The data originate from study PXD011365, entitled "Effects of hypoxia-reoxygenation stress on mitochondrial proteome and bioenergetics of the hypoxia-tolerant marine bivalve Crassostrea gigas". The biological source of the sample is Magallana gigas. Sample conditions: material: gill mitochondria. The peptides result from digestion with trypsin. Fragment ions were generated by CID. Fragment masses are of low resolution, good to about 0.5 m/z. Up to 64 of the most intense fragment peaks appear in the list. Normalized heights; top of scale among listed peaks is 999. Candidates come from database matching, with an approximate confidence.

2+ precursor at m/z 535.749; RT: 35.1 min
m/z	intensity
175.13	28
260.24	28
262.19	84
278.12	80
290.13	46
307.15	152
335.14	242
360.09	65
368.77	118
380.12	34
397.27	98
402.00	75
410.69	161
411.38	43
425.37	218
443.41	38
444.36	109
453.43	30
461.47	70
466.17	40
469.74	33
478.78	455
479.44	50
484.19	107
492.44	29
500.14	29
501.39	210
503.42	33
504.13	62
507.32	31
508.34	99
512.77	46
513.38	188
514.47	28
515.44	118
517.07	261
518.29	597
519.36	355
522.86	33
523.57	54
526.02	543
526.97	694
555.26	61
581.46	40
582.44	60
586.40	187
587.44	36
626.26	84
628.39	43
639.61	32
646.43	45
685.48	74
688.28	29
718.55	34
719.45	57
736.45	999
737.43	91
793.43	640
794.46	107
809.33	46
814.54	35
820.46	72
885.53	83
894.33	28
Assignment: GGYGPVDYSR [almost certain]
Chemical formula: C47H67N13O16; Theoretical neutral mass: 1069.4829 Da; Explained intensity: 51%; Bonds covered: 7 of 9; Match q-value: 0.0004; Precursor neutral mass: 1069.483 Da; Order not shown by the fragments: P5-D7
Ions assigned: y1 (175.13); y2 (262.19); y3 (425.37); y6 (736.45); y6^2+ (368.77); y7 (793.43); y7^2+ (397.27); y8^2+ (478.78); y9^2+ (507.32); b3 (278.12); b4 (335.14); b7 (646.43); b8 (809.33); y6-NH3 (719.45); b3-H2O (260.24); b6-H2O (513.38); b7-H2O (628.39); a4 (307.15); precursor-H2O^2+ (526.97); b6-H2O isotope (514.47); y6 isotope (737.43); y7 isotope (794.46)